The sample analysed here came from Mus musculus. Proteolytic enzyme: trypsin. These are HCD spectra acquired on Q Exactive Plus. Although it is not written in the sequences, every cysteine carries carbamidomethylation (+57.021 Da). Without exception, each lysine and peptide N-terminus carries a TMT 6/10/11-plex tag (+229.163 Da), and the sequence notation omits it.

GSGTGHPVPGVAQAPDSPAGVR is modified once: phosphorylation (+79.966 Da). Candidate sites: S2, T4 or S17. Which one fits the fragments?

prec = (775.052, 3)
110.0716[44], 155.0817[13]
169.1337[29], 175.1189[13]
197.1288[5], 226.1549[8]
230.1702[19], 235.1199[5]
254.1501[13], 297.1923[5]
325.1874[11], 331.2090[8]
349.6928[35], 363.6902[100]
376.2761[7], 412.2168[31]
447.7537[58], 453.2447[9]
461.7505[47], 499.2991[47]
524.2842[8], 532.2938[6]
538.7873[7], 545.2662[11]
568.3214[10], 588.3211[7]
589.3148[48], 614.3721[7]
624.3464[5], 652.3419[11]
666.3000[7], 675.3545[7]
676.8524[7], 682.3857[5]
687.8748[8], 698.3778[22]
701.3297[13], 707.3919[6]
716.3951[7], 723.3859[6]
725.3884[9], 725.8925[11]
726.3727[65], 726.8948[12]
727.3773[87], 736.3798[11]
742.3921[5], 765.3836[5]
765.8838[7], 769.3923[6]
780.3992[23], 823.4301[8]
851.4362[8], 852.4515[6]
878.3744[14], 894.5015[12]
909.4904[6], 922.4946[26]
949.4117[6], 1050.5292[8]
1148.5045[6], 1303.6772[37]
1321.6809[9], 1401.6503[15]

S17 accounts for b6++ at 363.6902, b5 at 589.3148 and b6 at 726.3727, which T4 cannot do. What is seen for b6++ at 363.6902, b5 at 589.3148 and b6 at 726.3727 fits S17 and does not fit S2. The position is S17, as in GSGTGHPVPGVAQAPDS[+79.9663]PAGVR.

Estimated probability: 99%
Identified fragments:
175.1189 → y1 +R
331.2090 → y3 +GV
499.2991 → y5 +PA
666.3000 → y6 +S[+79.9663]
878.3744 → y8 +PD
949.4117 → y9 +A
1148.5045 → y11 +AQ
1401.6503 → y14 +PGV
701.3297 → y14++
532.2938 → b4
589.3148 → b5 +G
726.3727 → b6 +H
363.6902 → b6++
823.4301 → b7 +P
412.2168 → b7++
922.4946 → b8 +V
461.7505 → b8++
538.7873 → b10++ +PG
588.3211 → b11++ +V
687.8748 → b13++ +AQ
723.3859 → b14++ +A
568.3214 → y6-H3PO4
780.3992 → y8-H3PO4
851.4362 → y9-H3PO4
1050.5292 → y11-H3PO4
1303.6772 → y14-H3PO4
652.3419 → y14-H3PO4++
698.3778 → a6
894.5015 → a8
742.3921 → prec-H3PO4+++
155.0817 → internal PG
169.1337 → internal PV-CO
197.1288 → internal PV
235.1199 → internal HP
254.1501 → internal VPG
325.1874 → internal PGVA
453.2447 → internal PGVAQ
524.2842 → internal PGVAQA
110.0716 → imm. H
230.1702 → intact tag